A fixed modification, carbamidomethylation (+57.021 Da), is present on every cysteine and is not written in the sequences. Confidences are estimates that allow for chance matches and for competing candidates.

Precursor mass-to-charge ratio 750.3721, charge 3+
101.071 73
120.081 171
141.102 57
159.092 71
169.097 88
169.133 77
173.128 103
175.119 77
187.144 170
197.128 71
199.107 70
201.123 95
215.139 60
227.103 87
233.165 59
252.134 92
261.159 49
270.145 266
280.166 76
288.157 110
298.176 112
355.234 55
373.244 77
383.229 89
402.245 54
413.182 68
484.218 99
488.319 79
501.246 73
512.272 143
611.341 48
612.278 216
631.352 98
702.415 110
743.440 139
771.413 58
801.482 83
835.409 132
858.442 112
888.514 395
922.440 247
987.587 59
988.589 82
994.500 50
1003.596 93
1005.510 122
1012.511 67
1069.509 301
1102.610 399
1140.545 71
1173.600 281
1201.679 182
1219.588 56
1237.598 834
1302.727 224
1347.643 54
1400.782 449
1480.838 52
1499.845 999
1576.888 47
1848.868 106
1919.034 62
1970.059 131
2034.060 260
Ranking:
1. ISSIPEWAQPAFSGM(ox)TQLNR, 99%
Mods: oxidation on M15
Molecular formula: C99H153N27O31S
Monoisotopic mass: 2248.0947 Da
Explained intensity: 45%
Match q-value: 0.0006
Stretches of unproven order: I1-S2, P5-Q9, G14-M15, T16-Q17, L18-N19
Ions assigned: y11+ (1237.598), y9+ (1069.509), y11-CH4SO+ (1173.600), b3-H2O+ (270.145), y8+ (922.440), int PEWAQ (612.278), imm F (120.081), y7+ (835.409), y9-CH4SO+ (1005.510), int SIP (298.176), y8-CH4SO+ (858.442), b3+ (288.157), y16+ (1848.868), a2+ (173.128), int PEWA (484.218), y5+ (631.352), b2+ (201.123), b4-H2O+ (383.229), y1+ (175.119), int SIP-H2O (280.166), imm Q (101.071), imm W (159.092), y10+ (1140.545), int PEW (413.182), b9+ (1012.511), y7-CH4SO+ (771.413), y11-H2O+ (1219.588), y3+ (402.245), y12-H2O+ (1347.643), b9-H2O+ (994.500)

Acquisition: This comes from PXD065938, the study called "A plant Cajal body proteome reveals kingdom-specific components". In terms of species, the sample is from Nicotiana benthamiana. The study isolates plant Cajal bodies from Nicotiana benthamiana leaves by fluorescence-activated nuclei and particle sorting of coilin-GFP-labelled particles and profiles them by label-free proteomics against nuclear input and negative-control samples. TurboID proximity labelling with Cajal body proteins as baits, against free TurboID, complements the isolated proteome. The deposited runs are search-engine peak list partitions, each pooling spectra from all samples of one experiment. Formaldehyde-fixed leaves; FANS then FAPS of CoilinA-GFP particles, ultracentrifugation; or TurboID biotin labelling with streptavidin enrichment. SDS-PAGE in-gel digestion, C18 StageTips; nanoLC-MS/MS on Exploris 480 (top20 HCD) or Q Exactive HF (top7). Conditions of this sample: material: leaf nuclear fractions and isolated Cajal bodies; extract: fluorescence-activated sorted nuclei and particles, crosslink reversed; method: label-free, Orbitrap Exploris 480, top20 HCD; pooled peak list. The proteins underwent trypsin digestion. Processing: isotope clusters collapsed and converted to charge 1; other peaks left as measured.